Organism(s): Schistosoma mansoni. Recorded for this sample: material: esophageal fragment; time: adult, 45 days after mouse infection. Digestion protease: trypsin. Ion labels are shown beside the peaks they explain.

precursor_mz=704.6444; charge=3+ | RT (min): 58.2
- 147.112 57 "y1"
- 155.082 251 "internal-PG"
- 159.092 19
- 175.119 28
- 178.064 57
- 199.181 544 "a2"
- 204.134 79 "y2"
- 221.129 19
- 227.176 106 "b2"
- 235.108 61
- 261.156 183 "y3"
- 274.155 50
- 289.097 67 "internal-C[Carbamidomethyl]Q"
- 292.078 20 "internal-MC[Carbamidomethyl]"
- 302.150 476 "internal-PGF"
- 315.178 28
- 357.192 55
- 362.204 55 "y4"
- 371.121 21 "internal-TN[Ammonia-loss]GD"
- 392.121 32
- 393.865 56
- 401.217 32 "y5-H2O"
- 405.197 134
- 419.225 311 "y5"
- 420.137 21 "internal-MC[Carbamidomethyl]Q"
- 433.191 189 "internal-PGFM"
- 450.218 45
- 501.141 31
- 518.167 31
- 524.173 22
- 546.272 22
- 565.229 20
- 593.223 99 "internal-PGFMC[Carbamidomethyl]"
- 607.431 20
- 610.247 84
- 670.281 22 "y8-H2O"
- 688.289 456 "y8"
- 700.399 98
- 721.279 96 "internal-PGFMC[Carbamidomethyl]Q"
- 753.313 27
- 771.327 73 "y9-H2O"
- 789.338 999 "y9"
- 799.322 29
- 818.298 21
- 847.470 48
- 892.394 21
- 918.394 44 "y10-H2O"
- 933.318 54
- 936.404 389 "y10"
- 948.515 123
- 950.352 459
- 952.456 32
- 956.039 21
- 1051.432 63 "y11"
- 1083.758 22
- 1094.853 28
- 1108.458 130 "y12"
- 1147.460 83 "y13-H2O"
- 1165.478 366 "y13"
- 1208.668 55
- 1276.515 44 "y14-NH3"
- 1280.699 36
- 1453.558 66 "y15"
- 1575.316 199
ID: IIPGFMC[Carbamidomethyl]QGGDFTN[Ammonia-loss]GDGTGGK
Conf.: 70%
Neutral mass: 2110.911 Da